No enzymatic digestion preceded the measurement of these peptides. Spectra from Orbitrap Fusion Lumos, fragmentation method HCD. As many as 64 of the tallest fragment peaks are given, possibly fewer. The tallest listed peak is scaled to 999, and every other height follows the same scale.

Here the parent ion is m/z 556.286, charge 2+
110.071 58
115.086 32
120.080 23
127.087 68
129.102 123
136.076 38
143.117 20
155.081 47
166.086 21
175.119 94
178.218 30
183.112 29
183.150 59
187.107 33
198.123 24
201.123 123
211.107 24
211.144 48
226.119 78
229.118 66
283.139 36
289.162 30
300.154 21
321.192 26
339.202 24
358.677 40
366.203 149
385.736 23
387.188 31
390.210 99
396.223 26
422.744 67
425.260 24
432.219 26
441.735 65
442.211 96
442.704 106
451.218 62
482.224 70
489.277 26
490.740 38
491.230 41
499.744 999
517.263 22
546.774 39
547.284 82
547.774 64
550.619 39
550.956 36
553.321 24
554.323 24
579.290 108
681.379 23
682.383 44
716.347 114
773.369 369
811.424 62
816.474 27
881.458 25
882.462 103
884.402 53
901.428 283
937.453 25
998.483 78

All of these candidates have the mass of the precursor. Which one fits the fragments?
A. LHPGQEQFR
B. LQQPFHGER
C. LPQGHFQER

Option C. Matches (b and y ions) = 5 for A, 4 for B and 15 for C.

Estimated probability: 99%
Assignments: 110.071 [H immonium]; 120.080 [F immonium]; 175.119 [y1+]; 183.150 [a2+]; 198.123 [int PQ-CO]; 211.144 [b2+]; 226.119 [int PQ]; 283.139 [int PQG]; 321.192 [b3-H2O+]; 339.202 [b3+]; 358.677 [y5++]; 387.188 [y6++]; 396.223 [b4+]; 432.219 [y3+]; 442.211 [y7-H2O++]; 442.704 [y7-NH3++]; 451.218 [y7++]; 490.740 [y8-H2O++]; 491.230 [y8-NH3++]; 499.744 [y8++]; 547.284 [precursor-H2O++]; 547.774 [precursor-NH3++]; 579.290 [y4+]; 716.347 [y5+]; 773.369 [y6+]; 884.402 [y7-NH3+]; 901.428 [y7+]; 937.453 [b8+]; 998.483 [y8+]